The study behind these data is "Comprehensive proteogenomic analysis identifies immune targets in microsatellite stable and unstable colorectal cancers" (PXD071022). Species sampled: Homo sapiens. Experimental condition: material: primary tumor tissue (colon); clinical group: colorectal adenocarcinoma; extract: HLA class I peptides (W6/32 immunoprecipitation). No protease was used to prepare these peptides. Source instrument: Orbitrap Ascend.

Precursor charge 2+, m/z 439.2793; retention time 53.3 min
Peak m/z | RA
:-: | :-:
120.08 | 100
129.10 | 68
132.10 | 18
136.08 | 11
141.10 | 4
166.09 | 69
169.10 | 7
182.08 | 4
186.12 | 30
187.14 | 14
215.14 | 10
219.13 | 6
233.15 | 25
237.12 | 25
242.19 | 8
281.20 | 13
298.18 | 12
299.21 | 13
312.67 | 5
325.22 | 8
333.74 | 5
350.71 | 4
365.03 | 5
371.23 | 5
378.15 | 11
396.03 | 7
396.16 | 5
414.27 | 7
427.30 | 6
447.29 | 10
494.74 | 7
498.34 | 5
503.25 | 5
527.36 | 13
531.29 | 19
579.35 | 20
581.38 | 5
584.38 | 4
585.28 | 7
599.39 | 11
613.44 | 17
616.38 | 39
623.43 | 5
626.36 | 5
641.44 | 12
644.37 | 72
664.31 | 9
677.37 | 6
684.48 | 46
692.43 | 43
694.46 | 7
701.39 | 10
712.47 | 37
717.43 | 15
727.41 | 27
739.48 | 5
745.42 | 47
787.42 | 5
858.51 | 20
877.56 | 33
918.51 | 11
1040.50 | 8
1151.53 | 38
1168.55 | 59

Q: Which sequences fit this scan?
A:
#1 GKIKTIAF (prob. 0.99)

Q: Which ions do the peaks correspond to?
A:
ion	m/z
imm(F)	120.08
y1	166.09
a7	684.48
y6	692.43
b7	712.47
precursor	877.56
b2	186.12
y2	237.12
y5	579.35
a6	613.44
b3-H2O	281.20
b3	299.21
b6	641.44
internal KTIA	414.27
b7-H2O	694.46
b2-NH3	169.10
b4	427.30
b6-H2O	623.43